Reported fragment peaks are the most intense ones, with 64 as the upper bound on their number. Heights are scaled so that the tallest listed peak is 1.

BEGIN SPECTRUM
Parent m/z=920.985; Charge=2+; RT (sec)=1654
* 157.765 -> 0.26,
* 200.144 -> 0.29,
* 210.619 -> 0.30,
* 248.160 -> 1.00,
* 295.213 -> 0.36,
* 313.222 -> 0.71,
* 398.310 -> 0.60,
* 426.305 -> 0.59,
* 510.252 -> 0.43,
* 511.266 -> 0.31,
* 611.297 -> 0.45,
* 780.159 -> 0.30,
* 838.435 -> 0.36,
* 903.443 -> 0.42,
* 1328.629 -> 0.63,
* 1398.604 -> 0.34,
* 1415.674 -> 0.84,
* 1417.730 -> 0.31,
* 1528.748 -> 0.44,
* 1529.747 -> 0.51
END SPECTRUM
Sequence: KAIISSNSTTNLTFDTK
Conf.: good
Mods: none
Calculated mass: 1839.9578 Da
Matched intensity: 73%
Bond coverage: 7 of 16
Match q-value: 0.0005
Neutral mass: 1839.955 Da
Stretches of unproven order: K1-I3, S6-T10, N11-L12, F14-D15, T16-K17
Marked peaks:
* 248.160 = y(2) +TK
* 510.252 = y(4) +FD
* 611.297 = y(5) +T
* 838.435 = y(7) +NL
* 1328.629 = y(12)
* 1415.674 = y(13) +S
* 1528.748 = y(14) +I
* 313.222 = b(3) +KAI
* 426.305 = b(4) +I
* 295.213 = b(3)-H2O
* 398.310 = a(4)
* 1529.747 = y(14)+i

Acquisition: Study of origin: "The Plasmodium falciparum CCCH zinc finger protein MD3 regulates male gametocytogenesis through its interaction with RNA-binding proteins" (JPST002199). The sample: organism: Plasmodium falciparum. The proteins were cleaved with trypsin. Fragmentation mode: HCD.